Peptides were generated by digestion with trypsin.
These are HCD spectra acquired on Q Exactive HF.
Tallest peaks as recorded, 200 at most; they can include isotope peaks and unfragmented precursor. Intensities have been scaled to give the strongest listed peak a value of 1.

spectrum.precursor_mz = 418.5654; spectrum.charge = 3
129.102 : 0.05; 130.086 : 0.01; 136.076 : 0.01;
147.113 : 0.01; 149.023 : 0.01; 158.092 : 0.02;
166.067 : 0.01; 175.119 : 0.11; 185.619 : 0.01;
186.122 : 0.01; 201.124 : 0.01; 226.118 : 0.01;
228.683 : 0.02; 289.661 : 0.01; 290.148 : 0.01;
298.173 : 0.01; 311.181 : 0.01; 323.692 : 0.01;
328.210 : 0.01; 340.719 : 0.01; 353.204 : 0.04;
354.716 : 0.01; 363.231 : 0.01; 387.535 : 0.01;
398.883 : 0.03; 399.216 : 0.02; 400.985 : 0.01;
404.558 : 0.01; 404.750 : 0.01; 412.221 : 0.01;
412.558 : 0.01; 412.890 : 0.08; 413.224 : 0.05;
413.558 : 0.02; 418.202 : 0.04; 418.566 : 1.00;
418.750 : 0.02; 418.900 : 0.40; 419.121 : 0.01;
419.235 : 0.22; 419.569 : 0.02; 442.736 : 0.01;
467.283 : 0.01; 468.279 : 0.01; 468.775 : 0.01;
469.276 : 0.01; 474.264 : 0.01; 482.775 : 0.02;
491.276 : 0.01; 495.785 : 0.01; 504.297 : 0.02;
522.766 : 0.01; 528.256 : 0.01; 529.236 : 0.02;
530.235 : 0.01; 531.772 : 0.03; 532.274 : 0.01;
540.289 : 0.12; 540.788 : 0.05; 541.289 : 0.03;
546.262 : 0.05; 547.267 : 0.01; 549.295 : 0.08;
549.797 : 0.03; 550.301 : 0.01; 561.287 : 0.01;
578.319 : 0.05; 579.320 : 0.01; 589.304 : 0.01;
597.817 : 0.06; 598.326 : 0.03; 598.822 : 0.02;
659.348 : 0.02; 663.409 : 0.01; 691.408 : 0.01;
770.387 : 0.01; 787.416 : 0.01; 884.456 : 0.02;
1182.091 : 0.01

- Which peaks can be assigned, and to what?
  y1-NH3: 158.09
y1: 175.12
b3++: 185.62
b3++ M+1: 186.12
internal-PQ: 226.12
b5-NH3++: 289.66
y2: 290.15
b5++: 298.17
internal-GRP: 311.18
b3-NH3: 353.20
b6++: 354.72
prec-H2O+++: 412.56
prec-NH3+++: 412.89
prec-NH3+++ M+1: 413.22
prec-NH3+++ M+2: 413.56
prec+++: 418.57
prec+++ M+1: 418.90
prec+++ M+2: 419.24
prec+++ M+3: 419.57
y7++: 442.74
b4: 467.28
b8-NH3++: 474.26
b8++: 482.78
y4-H2O: 528.26
y4-NH3: 529.24
y4-NH3 M+1: 530.24
b9-NH3++: 531.77
b9-NH3++ M+1: 532.27
b9++: 540.29
b9++ M+1: 540.79
b9++ M+2: 541.29
y4: 546.26
y4 M+1: 547.27
y9++: 549.30
y9++ M+1: 549.80
y9++ M+2: 550.30
b5-NH3: 578.32
b5-NH3 M+1: 579.32
y5: 659.35
y6-NH3: 770.39
y7: 884.46

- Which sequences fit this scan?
  RGRPQLQQDR (confidence 99%)

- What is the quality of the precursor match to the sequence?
  m/z calculated: 418.5656. Resulting error: -0.4 ppm.

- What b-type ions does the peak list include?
  b3, b4, b5, b6, b8 and b9.

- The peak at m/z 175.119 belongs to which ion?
  The m/z 175.119 peak is y1, meaning the last residue (R), charge 1+.

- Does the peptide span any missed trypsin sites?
  1, located after R1.